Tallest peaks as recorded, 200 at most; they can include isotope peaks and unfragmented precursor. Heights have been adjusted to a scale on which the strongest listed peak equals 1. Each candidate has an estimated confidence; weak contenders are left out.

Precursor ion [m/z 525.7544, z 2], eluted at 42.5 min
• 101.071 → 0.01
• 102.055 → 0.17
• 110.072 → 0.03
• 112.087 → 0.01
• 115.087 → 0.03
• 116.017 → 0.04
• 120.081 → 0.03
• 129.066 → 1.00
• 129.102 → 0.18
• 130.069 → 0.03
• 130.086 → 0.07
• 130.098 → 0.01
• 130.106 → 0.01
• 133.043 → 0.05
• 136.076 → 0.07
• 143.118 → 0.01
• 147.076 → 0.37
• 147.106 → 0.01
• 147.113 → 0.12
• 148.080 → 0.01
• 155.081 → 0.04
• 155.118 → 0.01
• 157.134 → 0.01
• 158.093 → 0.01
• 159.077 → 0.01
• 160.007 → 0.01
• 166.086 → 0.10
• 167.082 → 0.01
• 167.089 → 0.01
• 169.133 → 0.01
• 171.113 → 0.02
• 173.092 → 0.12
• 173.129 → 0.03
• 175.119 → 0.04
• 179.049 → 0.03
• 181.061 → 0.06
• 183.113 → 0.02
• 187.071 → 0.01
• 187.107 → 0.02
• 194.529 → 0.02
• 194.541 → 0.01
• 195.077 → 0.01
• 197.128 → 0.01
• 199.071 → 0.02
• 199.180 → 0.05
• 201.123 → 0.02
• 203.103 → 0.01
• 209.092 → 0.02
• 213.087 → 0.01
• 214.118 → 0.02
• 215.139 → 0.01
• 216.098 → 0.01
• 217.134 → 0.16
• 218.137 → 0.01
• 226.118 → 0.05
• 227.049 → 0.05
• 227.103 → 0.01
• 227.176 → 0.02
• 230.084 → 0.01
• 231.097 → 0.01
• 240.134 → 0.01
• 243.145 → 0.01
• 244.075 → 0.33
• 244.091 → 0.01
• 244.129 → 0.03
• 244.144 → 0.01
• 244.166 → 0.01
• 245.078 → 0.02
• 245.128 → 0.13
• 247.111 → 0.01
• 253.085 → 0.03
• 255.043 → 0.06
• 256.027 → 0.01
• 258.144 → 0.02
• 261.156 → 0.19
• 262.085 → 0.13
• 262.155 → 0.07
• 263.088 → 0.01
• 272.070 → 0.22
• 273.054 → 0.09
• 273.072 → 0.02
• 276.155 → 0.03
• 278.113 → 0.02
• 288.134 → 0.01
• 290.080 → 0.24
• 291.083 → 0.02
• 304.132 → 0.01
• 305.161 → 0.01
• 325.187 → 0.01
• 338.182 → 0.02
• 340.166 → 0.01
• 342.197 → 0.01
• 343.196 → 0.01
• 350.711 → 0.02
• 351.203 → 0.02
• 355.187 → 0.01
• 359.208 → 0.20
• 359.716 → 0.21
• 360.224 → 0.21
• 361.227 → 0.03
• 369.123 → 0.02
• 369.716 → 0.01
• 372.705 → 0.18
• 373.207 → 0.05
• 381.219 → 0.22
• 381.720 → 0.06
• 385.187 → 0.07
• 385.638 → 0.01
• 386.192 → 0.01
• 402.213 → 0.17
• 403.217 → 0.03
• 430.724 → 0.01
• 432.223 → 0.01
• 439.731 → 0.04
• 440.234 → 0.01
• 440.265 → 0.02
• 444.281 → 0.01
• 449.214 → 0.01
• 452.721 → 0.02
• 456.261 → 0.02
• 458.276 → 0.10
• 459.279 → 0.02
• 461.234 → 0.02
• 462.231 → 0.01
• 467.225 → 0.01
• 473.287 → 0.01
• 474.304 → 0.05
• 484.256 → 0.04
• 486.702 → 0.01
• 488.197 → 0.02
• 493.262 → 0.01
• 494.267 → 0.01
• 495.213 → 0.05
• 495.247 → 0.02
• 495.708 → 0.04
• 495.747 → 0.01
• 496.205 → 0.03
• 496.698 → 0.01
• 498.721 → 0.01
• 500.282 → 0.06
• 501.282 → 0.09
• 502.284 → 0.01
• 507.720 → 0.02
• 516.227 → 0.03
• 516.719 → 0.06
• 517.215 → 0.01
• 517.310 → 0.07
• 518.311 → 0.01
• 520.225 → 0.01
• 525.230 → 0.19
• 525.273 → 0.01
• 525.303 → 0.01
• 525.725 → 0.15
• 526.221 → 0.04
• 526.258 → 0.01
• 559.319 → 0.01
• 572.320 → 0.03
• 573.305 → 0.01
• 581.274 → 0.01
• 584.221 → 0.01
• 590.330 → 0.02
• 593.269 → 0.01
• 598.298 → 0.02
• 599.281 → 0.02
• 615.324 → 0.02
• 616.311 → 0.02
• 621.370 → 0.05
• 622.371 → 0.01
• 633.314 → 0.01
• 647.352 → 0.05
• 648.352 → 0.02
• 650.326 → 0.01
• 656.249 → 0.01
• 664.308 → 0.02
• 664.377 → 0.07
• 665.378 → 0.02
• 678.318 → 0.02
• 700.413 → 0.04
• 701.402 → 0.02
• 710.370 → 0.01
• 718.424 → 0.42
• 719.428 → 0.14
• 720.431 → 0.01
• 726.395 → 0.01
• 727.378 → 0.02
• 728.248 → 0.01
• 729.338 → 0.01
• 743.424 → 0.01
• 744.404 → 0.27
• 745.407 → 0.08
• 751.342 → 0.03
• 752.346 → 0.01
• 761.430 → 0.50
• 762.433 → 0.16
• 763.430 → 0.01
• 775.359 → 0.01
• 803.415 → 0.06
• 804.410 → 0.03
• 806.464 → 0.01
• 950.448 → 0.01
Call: EC[Carbamidomethyl]PFR[Deamidated]VNK
How sure: 60%
Also possible: EC[Carbamidomethyl]PFRVN[Deamidated]K [35%]
The doubt is over which residue is modified.
Protein: Serpin B5 (SERPINB5, P36952); Location: 182-189; Protein's organism: Homo sapiens; Neutral mass: 1049.494 Da
Annotated peaks for the leading candidate:
y_1: 147.113
y_2: 261.156
y_3: 360.224
y_4: 517.310
y_5: 664.377
y_6: 761.430
y_6++: 381.219
y_7++: 461.234
b_2: 290.080
y_1-H2O: 129.102
y_1-NH3: 130.086
y_2-H2O: 243.145
y_2-NH3: 244.129
y_3-NH3: 343.196
y_4-NH3: 500.282
y_5-NH3: 647.352
y_6-NH3: 744.404
y_6-NH3++: 372.705
y_7-NH3++: 452.721
b_2-H2O: 272.070
b_3-H2O: 369.123
a_1: 102.055
a_2: 262.085
internal-PFR[Deamidated]: 402.213
internal-PFR[Deamidated]V: 501.282
internal-PFR[Deamidated]VN: 615.324
imm(F): 120.081
imm(C(cam)): 133.043
a_2 iso1: 263.088
b_2-H2O iso1: 273.072
b_2 iso1: 291.083
y_3 iso1: 361.227
y_6-NH3++ iso1: 373.207
y_6++ iso1: 381.720
internal-PFR[Deamidated] iso1: 403.217
internal-PFR[Deamidated]V iso1: 502.284
y_4 iso1: 518.311
y_5-NH3 iso1: 648.352
y_5 iso1: 665.378
y_6-NH3 iso1: 745.407
y_6 iso1: 762.433
y_6 iso2: 763.430

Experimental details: Organism: Homo sapiens. Sample details: material: saliva; clinical group: healthy; fraction: 8. The digesting enzyme was trypsin. Precursor fragmentation: HCD.